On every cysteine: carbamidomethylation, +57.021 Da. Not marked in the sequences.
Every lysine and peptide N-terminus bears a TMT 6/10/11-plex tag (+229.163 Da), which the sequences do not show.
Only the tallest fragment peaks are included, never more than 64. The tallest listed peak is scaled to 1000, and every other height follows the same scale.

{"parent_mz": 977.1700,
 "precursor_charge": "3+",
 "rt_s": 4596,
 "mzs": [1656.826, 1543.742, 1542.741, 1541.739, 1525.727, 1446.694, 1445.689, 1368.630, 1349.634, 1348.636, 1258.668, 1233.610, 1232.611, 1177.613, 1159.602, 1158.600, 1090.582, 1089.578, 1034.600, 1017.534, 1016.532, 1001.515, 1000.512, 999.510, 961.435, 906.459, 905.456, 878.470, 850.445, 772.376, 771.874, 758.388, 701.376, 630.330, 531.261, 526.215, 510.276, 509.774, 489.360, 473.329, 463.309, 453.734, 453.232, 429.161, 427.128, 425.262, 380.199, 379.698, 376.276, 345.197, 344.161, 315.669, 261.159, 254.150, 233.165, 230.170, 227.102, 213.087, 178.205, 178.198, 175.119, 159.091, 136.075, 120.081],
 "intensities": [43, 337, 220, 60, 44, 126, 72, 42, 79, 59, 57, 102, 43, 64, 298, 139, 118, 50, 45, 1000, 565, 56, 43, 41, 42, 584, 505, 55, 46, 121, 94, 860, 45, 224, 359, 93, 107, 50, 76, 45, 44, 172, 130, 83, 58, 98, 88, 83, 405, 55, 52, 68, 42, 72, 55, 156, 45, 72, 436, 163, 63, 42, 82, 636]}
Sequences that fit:
- DADVQFLASVLPPDTDPAFFEHLR - almost certain, 99%
Mods: only the fixed ones
Theoretical neutral mass: 2928.4861 Da
Error: +0.7 ppm
Matched intensity: 48%
Protein: Nicotinate phosphoribosyltransferase (Naprt, Q8CC86)
Residues: 74-97
Protein's organism: Mus musculus
Residues the ladder does not order: A2-D3, L7-A8, S9-L11, P12-D14, T15-D16, P17-F19, F20-E21, H22-L23
Peak identities: y1 = 175.119, y3 = 425.262, y5 = 701.376, y8 = 1016.532, y10 = 1232.611, y13 = 1541.739, b1 = 345.197, b3 = 531.261, b4 = 630.330, b5 = 758.388, b6 = 905.456, b8 = 1089.578, y8-NH3 = 999.510, b7-NH3 = 1001.515, b9-H2O = 1158.600, int. PD = 213.087, int. FL-CO = 233.165, int. FL = 261.159, int. PDTD = 429.161, int. PPDTD = 526.215, imm. F = 120.081, tag ion = 230.170, b6 isotope = 906.459, y8-NH3 isotope = 1000.512

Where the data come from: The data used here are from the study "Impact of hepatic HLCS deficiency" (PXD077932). The sample was taken from Mus musculus. Sample conditions: run type: fraction series; material: liver; genotype: Hlcs floxed; time: 24 h fasted; tmt mix: eGFP-injected control and iCre-injected Hlcs liver knockout; fraction: 3. Protease: trypsin. Instrument: Orbitrap Fusion Lumos (fragmentation by HCD).